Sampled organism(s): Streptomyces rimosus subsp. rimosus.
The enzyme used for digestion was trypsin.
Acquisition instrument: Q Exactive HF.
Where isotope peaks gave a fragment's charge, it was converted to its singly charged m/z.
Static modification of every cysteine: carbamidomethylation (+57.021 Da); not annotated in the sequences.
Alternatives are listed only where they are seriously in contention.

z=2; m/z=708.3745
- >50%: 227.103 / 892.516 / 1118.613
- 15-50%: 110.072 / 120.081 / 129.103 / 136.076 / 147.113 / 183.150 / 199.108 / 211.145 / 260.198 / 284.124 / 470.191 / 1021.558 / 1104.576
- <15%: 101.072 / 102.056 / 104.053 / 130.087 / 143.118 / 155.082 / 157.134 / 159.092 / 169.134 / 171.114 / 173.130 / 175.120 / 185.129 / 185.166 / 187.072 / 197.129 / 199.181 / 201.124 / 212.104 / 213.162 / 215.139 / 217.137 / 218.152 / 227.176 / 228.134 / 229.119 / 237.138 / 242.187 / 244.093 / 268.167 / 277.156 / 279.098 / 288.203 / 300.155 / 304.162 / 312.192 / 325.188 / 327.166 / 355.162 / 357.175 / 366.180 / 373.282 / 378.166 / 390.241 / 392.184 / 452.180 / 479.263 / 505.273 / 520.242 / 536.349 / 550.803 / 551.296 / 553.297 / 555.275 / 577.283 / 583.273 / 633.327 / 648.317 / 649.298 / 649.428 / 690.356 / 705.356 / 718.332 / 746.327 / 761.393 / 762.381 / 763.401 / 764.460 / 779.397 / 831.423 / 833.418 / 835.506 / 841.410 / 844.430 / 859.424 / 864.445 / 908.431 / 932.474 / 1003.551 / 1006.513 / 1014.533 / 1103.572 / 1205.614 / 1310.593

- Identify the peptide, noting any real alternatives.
  [Gln->pyro-Glu]-QSVPEGADLYLLK
Probability correct: 0.99
Competing matches: nothing close

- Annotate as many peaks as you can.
  1118.613 (y10); 892.516 (y8); 1021.558 (y9); 147.113 (y1); 470.191 (internal PEGAD); 129.103 (y1-H2O); 136.076 (Y immonium); 260.198 (y2); 284.124 (internal PEG); 130.087 (y1-NH3); 649.428 (y5); 373.282 (y3); 764.460 (y6); 355.162 (internal PEGA); 583.273 (internal PEGADL); 536.349 (y4); 101.072 (Q immonium); 1003.551 (y9-H2O); 378.166 (b4-NH3); 357.175 (internal GADL); 551.296 (y10-NH3++); 392.184 (internal DLY); 550.803 (y10-H2O++); 102.056 (E immonium); 390.241 (internal LYL); 300.155 (internal ADL); 242.187 (y2-H2O); 244.093 (internal GAD)